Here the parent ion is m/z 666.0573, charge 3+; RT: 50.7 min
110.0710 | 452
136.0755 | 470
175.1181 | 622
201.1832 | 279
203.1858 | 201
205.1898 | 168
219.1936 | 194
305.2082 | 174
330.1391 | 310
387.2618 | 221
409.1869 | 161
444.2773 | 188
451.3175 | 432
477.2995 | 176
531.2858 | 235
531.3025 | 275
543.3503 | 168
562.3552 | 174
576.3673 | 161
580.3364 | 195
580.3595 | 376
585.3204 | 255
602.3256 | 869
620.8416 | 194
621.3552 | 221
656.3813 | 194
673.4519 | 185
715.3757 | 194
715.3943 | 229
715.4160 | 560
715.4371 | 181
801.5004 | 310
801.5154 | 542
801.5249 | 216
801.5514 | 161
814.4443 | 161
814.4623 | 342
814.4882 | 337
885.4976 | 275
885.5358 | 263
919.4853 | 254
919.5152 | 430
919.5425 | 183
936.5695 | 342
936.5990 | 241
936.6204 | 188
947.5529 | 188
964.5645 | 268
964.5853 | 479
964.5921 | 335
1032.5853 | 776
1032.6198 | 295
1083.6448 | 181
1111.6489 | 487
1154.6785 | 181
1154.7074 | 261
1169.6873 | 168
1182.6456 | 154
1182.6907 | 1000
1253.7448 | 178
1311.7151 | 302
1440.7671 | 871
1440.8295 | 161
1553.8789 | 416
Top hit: (itraq8)-RVIQYFAVIAAIGDR
ID confidence: 0.99
Molecular formula: C85[13C]7H150N25[15N]O23
Calculated mass: 1995.1572 Da
Share of listed intensity explained: 36%
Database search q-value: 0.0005
Observed mass: 1995.150 Da
Residues the ladder does not order: R1-Q4, A11-D14
Marked peaks:
- 136.0755: immonium Y
- 175.1181: y1
- 330.1391: y3-NH3
- 531.2858: y5
- 543.3503: b2-NH3
- 602.3256: y6
- 715.4160: y7
- 801.5249: b4
- 814.4882: y8
- 885.4976: y9
- 947.5529: b5-NH3
- 964.5853: b5
- 1032.5853: y10
- 1111.6489: b6
- 1182.6907: b7

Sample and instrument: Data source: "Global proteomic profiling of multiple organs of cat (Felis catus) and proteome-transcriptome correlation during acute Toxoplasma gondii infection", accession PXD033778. Taxonomy: Felis catus. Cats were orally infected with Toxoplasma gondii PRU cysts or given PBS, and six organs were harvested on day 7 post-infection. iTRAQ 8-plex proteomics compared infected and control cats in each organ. Recorded for this sample: time: 7 days post-infection. Proteins were proteolysed with trypsin. Recorded on TripleTOF 5600.